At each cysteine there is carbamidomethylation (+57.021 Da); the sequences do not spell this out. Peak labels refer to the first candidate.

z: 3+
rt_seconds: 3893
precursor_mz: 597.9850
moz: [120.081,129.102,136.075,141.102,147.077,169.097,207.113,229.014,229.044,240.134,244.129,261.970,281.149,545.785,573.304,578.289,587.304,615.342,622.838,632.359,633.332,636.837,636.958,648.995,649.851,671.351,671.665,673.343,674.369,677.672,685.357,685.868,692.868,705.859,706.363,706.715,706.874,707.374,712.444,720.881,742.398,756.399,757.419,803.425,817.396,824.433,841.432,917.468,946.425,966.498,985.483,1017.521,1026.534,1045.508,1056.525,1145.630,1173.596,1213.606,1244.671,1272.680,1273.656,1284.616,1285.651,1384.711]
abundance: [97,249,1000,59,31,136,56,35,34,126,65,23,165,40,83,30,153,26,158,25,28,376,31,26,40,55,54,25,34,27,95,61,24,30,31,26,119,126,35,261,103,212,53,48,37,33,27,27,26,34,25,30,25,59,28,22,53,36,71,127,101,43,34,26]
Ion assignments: y2 (281.15), b6 (685.36), b9 (1026.53), b10 (1173.60), b10++ (587.30), b11 (1272.68), b11++ (636.84), b13++ (720.88), b14++ (756.40), y10-NH3++ (545.79), b7-NH3 (824.43), b10-H2O++ (578.29), a11 (1244.67), int PA-CO (141.10), int PA (169.10), int PAA (240.13), immonium F (120.08), immonium Y (136.08)
Leading candidate: KVEVNDRQGFVPAAYV (confidence 90%)
Modified residues: none | Formula: C81H126N22O24 | Error: +0.9 ppm | From protein: Spectrin alpha chain, non-erythrocytic 1 (SPTAN1, Q13813) | Protein positions: 1006-1021 | Taxon: Homo sapiens

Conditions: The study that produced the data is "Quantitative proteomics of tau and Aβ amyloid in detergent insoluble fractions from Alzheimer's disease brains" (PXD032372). The biological material was derived from Homo sapiens. Experimental condition: material: frontal cortex; clinical group: Alzheimer's disease. Proteolytic enzyme: Lys-N. MS2 spectra: HCD, acquired on Orbitrap Eclipse.